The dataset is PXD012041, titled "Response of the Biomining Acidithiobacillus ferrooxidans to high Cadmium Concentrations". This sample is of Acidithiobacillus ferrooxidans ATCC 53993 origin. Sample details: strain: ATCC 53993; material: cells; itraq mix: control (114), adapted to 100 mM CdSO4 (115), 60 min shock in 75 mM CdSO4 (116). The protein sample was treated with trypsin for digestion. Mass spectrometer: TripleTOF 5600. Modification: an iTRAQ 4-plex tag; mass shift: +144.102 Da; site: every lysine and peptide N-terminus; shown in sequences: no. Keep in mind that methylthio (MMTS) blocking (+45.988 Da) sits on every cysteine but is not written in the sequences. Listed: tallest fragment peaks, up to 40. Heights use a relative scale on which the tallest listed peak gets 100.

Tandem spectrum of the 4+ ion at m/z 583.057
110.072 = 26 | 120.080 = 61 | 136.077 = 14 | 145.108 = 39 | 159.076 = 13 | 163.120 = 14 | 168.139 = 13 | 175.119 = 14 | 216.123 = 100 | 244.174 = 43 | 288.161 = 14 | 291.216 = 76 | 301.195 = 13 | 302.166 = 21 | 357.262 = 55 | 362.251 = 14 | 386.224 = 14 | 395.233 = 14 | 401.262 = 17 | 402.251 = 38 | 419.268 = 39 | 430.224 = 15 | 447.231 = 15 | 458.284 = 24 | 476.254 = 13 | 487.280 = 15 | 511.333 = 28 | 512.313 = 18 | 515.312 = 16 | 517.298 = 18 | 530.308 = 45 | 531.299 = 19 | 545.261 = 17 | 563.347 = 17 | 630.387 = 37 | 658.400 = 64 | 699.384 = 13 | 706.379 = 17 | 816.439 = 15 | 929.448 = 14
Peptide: VIPGFM[+15.9949]IQGGGFTADMQQK
Assignment confidence: low
Competing matches: VIPGFMIQGGGFTADM[+15.9949]QQK (very low)
Same sequence; the site is what is uncertain.
Measured neutral mass: 2328.199 Da
Annotation (top candidate): y1 (291.216), y2 (419.268), b1 (244.174), b2 (357.262), b4 (511.333), b5 (658.400), y2-H2O (401.262), y2-NH3 (402.251), y3-NH3 (530.308), y16-H2O++ (929.448), imm F (120.080), intact tag (145.108)